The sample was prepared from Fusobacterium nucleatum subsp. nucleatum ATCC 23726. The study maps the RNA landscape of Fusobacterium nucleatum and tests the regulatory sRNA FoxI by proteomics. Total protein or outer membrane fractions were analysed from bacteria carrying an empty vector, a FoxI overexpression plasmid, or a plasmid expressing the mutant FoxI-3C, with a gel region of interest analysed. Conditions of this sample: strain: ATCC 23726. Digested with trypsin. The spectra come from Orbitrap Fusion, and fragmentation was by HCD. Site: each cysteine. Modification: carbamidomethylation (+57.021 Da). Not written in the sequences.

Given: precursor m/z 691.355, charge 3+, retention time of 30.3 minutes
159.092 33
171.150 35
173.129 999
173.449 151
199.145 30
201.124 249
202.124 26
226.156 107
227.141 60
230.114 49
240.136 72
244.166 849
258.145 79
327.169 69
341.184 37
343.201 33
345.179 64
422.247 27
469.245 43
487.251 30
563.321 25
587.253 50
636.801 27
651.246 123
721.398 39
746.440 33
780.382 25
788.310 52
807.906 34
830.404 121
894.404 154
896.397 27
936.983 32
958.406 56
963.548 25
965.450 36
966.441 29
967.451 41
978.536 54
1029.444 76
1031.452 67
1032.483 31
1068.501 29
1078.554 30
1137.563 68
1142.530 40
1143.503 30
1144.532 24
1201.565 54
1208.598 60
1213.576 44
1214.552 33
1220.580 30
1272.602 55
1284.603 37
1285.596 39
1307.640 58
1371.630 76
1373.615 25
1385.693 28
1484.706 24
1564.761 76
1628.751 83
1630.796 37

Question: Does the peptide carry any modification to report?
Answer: Yes, it carries oxidation on M15.

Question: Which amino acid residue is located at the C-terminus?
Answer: That is lysine (K).

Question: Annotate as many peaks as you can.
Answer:
m/z 244.166: y2
m/z 894.404: y7
m/z 1031.452: y8
m/z 1144.532: y9
m/z 1201.565: y10
m/z 1272.602: y11
m/z 636.801: y11++
m/z 1385.693: y12
m/z 807.906: y15++
m/z 201.124: b2
m/z 258.145: b3
m/z 345.179: b4
m/z 226.156: y2-H2O
m/z 227.141: y2-NH3
m/z 341.184: y3-H2O
m/z 830.404: y7-CH4SO
m/z 1137.563: y10-CH4SO
m/z 240.136: b3-H2O
m/z 327.169: b4-H2O
m/z 173.129: a2
m/z 230.114: internal SAA
m/z 651.246: internal PM(ox)QYD

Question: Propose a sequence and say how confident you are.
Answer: TVGSLSAALAGLHPM(ox)QYDPK
Match confidence: 0.98